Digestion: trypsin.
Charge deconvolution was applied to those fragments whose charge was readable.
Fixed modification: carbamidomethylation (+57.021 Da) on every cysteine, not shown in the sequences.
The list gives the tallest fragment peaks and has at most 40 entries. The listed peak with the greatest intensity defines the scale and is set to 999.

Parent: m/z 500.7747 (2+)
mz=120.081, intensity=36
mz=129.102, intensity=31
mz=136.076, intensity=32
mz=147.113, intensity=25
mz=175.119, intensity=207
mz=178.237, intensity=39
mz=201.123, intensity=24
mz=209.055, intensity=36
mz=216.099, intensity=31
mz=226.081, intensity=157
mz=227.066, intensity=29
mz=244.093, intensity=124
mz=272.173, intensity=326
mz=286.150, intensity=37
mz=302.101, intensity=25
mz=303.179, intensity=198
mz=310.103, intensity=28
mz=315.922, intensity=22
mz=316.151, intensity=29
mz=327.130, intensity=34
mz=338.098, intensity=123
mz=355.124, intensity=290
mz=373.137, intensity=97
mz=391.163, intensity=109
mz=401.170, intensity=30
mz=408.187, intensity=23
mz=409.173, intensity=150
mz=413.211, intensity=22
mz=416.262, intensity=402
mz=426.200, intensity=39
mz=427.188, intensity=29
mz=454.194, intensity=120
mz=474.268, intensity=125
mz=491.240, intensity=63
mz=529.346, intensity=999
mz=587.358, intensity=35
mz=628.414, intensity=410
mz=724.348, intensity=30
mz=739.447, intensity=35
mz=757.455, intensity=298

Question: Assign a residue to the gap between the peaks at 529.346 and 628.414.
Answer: That is a gap of 99.068, so it matches valine (V) (residue mass 99.068).

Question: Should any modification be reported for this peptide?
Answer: The answer is no.

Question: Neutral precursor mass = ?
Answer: 999.535 Da, from (m/z − 1.00728) × 2.

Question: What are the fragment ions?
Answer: 175.119 is y1 +R; 303.179 is y2 +Q; 416.262 is y3 +L; 529.346 is y4 +L; 628.414 is y5 +V; 757.455 is y6 +E; 244.093 is b2 +EN; 373.137 is b3 +E; 286.150 is y2-17; 739.447 is y6-18; 226.081 is b2-18; 227.066 is b2-17; 355.124 is b3-18; 454.194 is b4-18; 216.099 is a2

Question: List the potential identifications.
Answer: ENEVLLQR
Estimated probability: 0.99

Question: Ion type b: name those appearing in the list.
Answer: b2 and b3.

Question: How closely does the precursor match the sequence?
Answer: Calculated m/z 500.7747 implies an error of -0.1 ppm.

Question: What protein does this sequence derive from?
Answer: Parafibromin (LOC118262617, A0A9R0EW25, Spodoptera frugiperda), residues 469 to 476; it is shared, with other genes numbering 1.